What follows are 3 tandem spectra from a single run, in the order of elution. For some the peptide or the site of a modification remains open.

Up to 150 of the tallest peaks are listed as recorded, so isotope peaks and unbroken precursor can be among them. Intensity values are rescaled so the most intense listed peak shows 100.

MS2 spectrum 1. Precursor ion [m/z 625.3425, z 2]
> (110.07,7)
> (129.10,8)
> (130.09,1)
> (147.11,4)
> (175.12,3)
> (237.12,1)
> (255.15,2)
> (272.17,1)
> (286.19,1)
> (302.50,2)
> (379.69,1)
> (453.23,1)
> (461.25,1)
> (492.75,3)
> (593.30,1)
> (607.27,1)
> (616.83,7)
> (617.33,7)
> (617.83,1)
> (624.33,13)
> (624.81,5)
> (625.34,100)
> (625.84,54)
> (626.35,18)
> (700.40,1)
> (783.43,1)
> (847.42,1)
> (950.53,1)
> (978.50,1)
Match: no reliable match

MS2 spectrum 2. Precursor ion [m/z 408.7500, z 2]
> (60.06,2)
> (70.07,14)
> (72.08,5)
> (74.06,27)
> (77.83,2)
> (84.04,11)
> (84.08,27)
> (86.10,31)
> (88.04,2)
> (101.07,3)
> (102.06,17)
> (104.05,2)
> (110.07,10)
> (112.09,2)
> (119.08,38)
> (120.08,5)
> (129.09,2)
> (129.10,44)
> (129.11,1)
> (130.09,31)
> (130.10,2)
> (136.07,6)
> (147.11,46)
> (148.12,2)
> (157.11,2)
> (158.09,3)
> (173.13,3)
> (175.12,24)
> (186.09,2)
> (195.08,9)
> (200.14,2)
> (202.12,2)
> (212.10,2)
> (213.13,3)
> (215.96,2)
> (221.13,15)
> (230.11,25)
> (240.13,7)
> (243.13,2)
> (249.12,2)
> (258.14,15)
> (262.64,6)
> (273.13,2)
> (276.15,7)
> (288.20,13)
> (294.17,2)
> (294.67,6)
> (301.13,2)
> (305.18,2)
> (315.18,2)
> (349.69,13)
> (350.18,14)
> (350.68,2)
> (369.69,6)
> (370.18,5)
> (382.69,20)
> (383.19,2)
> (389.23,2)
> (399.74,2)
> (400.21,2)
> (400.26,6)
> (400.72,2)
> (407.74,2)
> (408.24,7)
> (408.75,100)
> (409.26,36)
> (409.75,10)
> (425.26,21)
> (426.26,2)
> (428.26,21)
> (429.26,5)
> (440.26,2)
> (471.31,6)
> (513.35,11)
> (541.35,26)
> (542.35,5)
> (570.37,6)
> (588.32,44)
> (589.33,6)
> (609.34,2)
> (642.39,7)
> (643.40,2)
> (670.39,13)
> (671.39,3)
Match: RSALLEK, tentative
Annotated peaks: 408.75 precursor(2+), 147.11 y1, 129.10 y1-18, 86.10 imm. L/I, 130.09 y1-17, 84.08 imm. K-17, 541.35 b5, 428.26 b4, 102.06 imm. E, 258.14 y2-18, 670.39 b6, 513.35 a5, 84.04 imm. E-18, 276.15 y2, 642.39 a6, 400.26 a4, 542.35 b5 13C, 429.26 b4 13C, 671.39 b6 13C, 399.74 precursor-18(2+), 389.23 y3, 315.18 b3, 148.12 y1 13C, 112.09 imm. R-17, 130.10 y1-18 13C, 129.11 a1

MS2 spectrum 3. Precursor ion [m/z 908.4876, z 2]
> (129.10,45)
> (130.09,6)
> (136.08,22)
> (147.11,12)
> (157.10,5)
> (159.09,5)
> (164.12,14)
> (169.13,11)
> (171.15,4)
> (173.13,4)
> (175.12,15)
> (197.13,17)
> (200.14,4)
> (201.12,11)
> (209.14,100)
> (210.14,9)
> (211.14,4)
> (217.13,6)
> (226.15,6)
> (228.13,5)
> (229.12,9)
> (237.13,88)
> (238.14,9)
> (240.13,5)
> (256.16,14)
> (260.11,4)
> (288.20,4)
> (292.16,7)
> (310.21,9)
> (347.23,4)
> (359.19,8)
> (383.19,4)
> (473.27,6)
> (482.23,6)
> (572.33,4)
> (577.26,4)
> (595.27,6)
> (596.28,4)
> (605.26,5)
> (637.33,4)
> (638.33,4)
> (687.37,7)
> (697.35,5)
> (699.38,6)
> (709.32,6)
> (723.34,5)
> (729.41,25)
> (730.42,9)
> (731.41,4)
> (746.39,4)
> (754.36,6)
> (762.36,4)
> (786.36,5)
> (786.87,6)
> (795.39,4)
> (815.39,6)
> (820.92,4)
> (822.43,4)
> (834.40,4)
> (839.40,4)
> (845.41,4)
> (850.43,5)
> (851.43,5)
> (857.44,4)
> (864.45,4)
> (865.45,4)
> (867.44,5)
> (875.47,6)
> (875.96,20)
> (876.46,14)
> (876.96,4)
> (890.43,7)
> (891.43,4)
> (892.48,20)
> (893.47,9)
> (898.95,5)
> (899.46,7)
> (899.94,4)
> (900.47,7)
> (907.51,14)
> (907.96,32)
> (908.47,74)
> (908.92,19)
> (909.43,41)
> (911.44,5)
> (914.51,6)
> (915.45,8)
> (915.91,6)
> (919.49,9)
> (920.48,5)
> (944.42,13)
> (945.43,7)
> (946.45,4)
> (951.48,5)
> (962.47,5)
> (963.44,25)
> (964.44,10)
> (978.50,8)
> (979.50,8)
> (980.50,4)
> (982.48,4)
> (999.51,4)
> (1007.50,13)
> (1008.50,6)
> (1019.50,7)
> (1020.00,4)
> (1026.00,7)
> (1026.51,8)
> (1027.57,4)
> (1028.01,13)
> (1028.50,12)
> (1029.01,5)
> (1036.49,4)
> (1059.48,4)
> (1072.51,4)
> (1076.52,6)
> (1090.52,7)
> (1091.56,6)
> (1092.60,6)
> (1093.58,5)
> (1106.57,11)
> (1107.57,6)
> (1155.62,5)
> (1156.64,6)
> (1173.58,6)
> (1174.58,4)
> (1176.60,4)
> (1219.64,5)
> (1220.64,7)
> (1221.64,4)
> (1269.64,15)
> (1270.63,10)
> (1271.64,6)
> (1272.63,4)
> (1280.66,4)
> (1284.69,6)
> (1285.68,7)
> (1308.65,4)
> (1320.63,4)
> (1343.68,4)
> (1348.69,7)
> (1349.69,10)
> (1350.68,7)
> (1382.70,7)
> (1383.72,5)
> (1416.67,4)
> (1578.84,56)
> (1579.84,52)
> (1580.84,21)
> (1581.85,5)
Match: no confident match

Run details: Derived from Nasonia vitripennis. Proteomic profiling of heads, legs and testes of Nasonia vitripennis males across four successive pupal stages (white, red-eyed white, bicolor, black nymph), with a focus on testis differentiation. Each tissue and stage was sampled as three independent pools of 64 wasps. The protease here was trypsin. MS/MS acquired on Q Exactive HF.